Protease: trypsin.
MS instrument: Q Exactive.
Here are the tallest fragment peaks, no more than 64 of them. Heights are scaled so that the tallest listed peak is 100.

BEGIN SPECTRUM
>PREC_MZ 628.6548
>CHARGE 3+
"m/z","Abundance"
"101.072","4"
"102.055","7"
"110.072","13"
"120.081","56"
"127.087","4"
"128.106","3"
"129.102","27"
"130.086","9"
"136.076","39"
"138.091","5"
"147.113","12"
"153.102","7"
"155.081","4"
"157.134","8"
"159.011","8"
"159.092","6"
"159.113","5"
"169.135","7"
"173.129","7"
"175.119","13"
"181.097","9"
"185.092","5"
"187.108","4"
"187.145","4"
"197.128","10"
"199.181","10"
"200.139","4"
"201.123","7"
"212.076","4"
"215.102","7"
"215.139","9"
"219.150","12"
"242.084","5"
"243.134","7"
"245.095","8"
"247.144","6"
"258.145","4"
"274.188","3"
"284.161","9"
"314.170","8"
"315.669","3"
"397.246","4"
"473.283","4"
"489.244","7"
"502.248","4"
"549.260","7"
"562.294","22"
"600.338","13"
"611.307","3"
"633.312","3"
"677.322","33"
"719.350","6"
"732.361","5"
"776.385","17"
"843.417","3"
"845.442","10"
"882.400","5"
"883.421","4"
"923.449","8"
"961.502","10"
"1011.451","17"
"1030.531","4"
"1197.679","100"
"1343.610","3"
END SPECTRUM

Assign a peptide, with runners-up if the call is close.
1) VDVVKGEAYFVDSNSVR (confident)

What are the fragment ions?
immonium E 102.055, immonium F 120.081, immonium Y 136.076, y1 175.119, a2 187.108, b2 215.102, y2 274.188, b3 314.170, y5 562.294, y6 677.322, y7 776.385, y8 923.449, b9 961.502, y12 1343.610